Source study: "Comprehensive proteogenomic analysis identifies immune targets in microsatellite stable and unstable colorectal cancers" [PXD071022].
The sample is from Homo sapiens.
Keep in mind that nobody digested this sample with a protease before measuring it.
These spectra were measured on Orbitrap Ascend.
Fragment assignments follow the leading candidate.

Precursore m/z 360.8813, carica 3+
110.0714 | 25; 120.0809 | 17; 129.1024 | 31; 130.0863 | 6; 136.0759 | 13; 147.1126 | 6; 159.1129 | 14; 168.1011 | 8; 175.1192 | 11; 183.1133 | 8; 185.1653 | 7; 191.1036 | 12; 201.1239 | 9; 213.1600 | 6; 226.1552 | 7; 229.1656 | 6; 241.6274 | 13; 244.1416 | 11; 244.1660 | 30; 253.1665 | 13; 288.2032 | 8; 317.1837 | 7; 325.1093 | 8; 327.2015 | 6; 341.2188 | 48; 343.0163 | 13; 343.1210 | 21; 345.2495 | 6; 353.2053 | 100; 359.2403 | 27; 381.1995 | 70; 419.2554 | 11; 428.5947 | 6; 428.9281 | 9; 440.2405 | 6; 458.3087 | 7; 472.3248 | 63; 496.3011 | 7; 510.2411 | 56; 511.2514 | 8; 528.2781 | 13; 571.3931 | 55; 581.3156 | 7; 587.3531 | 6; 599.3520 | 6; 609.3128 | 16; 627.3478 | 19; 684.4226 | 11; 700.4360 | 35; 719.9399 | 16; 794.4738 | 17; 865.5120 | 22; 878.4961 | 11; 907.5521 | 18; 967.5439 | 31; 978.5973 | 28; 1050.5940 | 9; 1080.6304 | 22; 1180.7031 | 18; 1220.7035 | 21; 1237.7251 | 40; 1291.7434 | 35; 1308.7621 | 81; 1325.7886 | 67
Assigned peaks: 359.2403: y3 +RAL, 472.3248: y4 +I, 571.3931: y5 +V, 700.4360: y6 +E, 419.2554: y7++ +H, 244.1416: b2 +RS, 381.1995: b3 +H, 191.1036: b3++, 510.2411: b4 +E, 609.3128: b5 +V, 878.4961: b7 +IR, 353.2053: a3, 581.3156: a5, 1080.6304: p, 110.0714: immonium H
Possible peptides:
1. RSHEVIRAL - secure
PTMs: none
Chemical formula: C46H81N17O13
Explained intensity: 39%
Bonds covered: 6 of 8
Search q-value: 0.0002
Protein match: N-acetylglucosamine-6-phosphate deacetylase (AMDHD2, Q9Y303)
Residues: 192-200
Species: Homo sapiens
Observed mass: 1079.622 Da
Order taken from the database: R1-S2, A8-L9